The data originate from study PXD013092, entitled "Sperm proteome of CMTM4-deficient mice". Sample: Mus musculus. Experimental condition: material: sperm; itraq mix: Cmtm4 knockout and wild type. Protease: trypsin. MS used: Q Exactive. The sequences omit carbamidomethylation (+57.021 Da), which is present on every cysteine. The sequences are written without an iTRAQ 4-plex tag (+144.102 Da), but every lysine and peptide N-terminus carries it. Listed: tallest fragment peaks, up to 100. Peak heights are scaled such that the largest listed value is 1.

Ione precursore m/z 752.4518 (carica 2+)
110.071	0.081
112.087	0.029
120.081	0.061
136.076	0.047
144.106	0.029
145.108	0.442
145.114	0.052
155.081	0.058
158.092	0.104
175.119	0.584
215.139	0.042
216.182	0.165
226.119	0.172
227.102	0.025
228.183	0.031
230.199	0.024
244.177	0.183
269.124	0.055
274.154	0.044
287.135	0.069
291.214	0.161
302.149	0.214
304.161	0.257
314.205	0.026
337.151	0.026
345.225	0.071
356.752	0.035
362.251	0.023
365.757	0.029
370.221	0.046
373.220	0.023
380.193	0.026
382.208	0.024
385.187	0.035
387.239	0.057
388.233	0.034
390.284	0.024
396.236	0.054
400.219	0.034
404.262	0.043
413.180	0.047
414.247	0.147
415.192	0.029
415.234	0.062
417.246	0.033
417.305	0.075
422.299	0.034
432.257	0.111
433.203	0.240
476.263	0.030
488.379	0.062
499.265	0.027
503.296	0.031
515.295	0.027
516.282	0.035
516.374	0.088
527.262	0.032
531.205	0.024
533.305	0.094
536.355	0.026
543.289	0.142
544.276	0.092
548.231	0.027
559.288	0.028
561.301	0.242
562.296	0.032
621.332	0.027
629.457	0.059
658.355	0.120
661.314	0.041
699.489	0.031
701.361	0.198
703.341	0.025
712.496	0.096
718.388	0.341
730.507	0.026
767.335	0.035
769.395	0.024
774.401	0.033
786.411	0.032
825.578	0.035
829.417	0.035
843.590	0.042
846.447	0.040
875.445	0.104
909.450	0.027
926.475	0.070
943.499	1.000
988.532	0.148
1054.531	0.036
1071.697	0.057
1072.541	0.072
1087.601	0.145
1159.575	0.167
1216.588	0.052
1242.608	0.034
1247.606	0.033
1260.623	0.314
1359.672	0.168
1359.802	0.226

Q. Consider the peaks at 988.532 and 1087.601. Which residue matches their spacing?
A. Observed difference: 99.069. Matching residue: valine (V). Residue mass: 99.068.

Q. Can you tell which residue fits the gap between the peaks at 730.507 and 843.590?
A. The difference is 113.083, which corresponds to leucine or isoleucine (L/I), residue mass 113.084.

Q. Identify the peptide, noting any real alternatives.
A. KVITLIDEER [firm, 99%]

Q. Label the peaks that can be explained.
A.
112.087 immonium R-NH3
145.108 whole tag
158.092 y1-NH3
175.119 y1
287.135 y2-NH3
304.161 y2
314.205 internal VIT
415.192 y3-H2O
417.305 b1
422.299 b5²⁺
433.203 y3
488.379 a2
516.374 b2
531.205 y4-NH3
536.355 b7²⁺
548.231 y4
629.457 b3
661.314 y5
712.496 b4-H2O
730.507 b4
774.401 y6
825.578 b5-H2O
843.590 b5
875.445 y7
988.532 y8
1071.697 b7
1087.601 y9